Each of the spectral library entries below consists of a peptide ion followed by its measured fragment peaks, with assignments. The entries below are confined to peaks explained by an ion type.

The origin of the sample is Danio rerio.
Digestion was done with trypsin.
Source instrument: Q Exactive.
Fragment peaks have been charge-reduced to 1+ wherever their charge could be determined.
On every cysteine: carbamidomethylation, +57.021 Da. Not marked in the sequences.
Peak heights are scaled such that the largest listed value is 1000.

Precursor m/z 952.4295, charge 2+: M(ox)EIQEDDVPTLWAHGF
	110.071 : 259 = imm. H
	120.081 : 271 = imm. F
	159.091 : 107 = imm. W
	209.104 : 107 = int(AH)
	213.086 : 132 = b2-CH4SO
	215.139 : 75 = int(TL)
	242.150 : 115 = int(IQ)
	249.090 : 275 = a2
	259.074 : 170 = b2-H2O
	277.085 : 767 = b2
	326.172 : 187 = b3-CH4SO
	360.167 : 439 = y3
	362.174 : 77 = a3
	390.169 : 852 = b3
	395.181 : 72 = int(WAH)
	431.204 : 251 = y4
	518.225 : 73 = b4
	617.280 : 264 = y5
	706.367 : 166 = int(PTLWAH)
	730.361 : 72 = y6
	877.318 : 67 = b7
	910.464 : 88 = y8-H2O
	928.465 : 1000 = y8
	1027.536 : 130 = y9
	1257.581 : 171 = y11
	1386.630 : 251 = y12
	1497.669 : 225 = y13-NH3
	1514.673 : 138 = y13
Confidence: almost certain